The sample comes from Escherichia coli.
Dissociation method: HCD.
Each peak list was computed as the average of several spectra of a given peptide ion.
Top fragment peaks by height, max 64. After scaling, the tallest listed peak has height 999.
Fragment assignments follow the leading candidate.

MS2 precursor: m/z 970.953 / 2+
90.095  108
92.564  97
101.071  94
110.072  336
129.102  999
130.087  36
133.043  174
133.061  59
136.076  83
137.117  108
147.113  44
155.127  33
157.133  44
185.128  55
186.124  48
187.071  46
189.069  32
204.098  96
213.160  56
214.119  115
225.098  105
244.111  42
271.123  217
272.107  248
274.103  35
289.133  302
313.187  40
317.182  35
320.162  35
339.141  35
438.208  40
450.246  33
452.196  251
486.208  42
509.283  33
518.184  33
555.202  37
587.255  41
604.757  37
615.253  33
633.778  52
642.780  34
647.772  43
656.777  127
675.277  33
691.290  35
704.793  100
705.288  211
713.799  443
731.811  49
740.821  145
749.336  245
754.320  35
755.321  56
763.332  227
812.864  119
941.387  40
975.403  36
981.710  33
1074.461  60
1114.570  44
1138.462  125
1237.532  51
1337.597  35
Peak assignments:
110.07 imm. H
133.04 a1
133.06 y1
136.08 imm. Y
157.13 int(LA-CO)
185.13 int(LA)
186.12 int(NV-CO)
187.07 y2-NH3
204.10 y2
213.16 int(VL)
214.12 int(NV)
225.10 int(SH)
271.12 b2-H2O
272.11 b2-NH3
289.13 b2
313.19 int(NVV)
317.18 y3
339.14 int(SHN)
438.21 int(SHNV)
450.25 int(HNVV)
452.20 b3
486.21 int(FSHN)
555.20 b4
647.77 b10-H2O 2+
656.78 b10 2+
704.79 b11-H2O 2+
705.29 b11-NH3 2+
713.80 b11 2+
754.32 b12-H2O 2+
763.33 b12 2+
812.86 b13 2+
941.39 b7
Putative peptide: C(cam)KYCEKEFSHNVVLAN (0.99)
Modifications: carbamidomethylation on C1; Calculated mass: 1939.8921 Da; Organism: Escherichia coli; Order taken from the database: C1-K2, E5-E7, F8-H10